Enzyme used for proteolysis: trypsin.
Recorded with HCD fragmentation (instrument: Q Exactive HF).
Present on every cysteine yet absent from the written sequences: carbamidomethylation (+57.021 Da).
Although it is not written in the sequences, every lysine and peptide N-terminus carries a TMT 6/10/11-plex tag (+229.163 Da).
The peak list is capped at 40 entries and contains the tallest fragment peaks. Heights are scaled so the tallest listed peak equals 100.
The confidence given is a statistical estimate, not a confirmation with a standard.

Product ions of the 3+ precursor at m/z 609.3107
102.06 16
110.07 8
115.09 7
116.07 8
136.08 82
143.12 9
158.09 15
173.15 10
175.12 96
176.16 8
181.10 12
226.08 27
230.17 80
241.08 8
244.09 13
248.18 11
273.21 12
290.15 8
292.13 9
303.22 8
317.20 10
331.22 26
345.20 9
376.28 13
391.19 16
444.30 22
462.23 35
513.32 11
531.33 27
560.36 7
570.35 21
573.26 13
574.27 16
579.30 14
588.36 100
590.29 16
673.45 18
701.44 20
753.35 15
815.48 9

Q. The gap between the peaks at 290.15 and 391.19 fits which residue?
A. gap=101.04; residue=threonine (T); residue mass=101.05

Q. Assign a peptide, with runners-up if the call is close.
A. TLSGINEEYQATDR
How sure: 0.99
Could also be: -

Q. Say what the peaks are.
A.
immonium E	102.06
immonium Y	136.08
y_1-NH3	158.09
y_1	175.12
internal NE-H2O	226.08
intact tag	230.17
internal NE	244.09
y_2	290.15
internal YQ	292.13
a_1	303.22
b_1	331.22
y_3	391.19
b_2	444.30
y_4	462.23
b_3-H2O	513.32
b_3	531.33
a_4	560.36
b_4-H2O	570.35
y_5-NH3	573.26
b_4	588.36
y_5	590.29
a_5	673.45
b_5	701.44
y_6	753.35
b_6	815.48

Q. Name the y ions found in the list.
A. y1, y2, y3, y4, y5 and y6.